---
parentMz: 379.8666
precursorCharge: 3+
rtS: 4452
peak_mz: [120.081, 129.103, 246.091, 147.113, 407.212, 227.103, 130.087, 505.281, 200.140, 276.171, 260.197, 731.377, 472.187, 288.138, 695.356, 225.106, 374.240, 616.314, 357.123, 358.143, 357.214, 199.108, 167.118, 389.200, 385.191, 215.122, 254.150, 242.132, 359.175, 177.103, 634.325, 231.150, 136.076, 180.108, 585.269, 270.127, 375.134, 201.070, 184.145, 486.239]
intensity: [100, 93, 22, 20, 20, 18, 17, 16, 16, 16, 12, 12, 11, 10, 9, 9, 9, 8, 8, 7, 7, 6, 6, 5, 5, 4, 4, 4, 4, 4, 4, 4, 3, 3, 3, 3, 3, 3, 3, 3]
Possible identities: {"FKMPEMNIK": "99%"}
Precursor error: +5.0 ppm | Intensity explained: 83% | Cleavages seen: 7 of 8 | Protein match: AHNAK nucleoprotein (Ahnak, E9Q616) | Taxon: Mus musculus | Residues whose order the peaks leave open: F1-K2
Fragment annotation:
m/z 120.081: immonium F
m/z 129.103: y1-H2O+
m/z 246.091: MN internal
m/z 147.113: y1+
m/z 407.212: b3+
m/z 227.103: PE internal
m/z 130.087: y1-NH3+
m/z 505.281: y4+
m/z 276.171: b2+
m/z 260.197: y2+
m/z 731.377: y6+
m/z 472.187: PEMN internal
m/z 374.240: y3+
m/z 616.314: y5-H2O+
m/z 357.123: EMN-H2O internal
m/z 358.143: MPE internal
m/z 357.214: y3-NH3+
m/z 199.108: PE-CO internal
m/z 389.200: b3-H2O+
m/z 359.175: MNI internal
m/z 634.325: y5+
m/z 585.269: PEMNI internal
m/z 375.134: EMN internal
m/z 486.239: KMPE internal

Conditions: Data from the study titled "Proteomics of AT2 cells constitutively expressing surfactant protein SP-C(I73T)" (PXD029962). The sample was sourced from Mus musculus. Sample conditions: strain: C57BL/6J; material: isolated lung alveolar type 2 cells; genotype: wild type (WT/CreERT). For digestion, trypsin was used. Spectra from Q Exactive HF, fragmentation method HCD.